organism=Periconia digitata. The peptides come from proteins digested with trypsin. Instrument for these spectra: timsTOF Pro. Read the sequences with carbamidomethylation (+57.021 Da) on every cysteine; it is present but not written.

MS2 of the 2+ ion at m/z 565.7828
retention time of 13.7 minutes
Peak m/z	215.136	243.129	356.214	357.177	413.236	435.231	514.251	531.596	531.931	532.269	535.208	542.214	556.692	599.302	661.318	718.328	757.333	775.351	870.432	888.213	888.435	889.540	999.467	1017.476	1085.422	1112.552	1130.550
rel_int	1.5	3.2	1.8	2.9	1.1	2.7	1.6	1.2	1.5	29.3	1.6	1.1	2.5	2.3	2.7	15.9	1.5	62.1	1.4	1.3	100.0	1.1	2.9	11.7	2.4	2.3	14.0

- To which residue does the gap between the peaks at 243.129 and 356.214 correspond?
  Gap: 113.085 | Match: leucine or isoleucine (L/I) | Residue mass: 113.084

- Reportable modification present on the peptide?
  No modification to report.

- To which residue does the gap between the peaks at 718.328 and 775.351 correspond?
  A residue mass of 57.021, that of glycine (G), matches the observed gap of 57.023.

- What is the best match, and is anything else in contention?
  LELGGEPSGGSK
How sure: firm, 99%

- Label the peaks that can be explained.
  {"a2": 215.136, "b2": 243.129, "b3": 356.214, "int. ELGG": 357.177, "b4": 413.236, "y6-18": 514.251, "y6": 532.269, "b6": 599.302, "y8": 718.328, "y9-18": 757.333, "y9": 775.351, "y10-18": 870.432, "y10": 888.435, "y11-18": 999.467, "y11": 1017.476}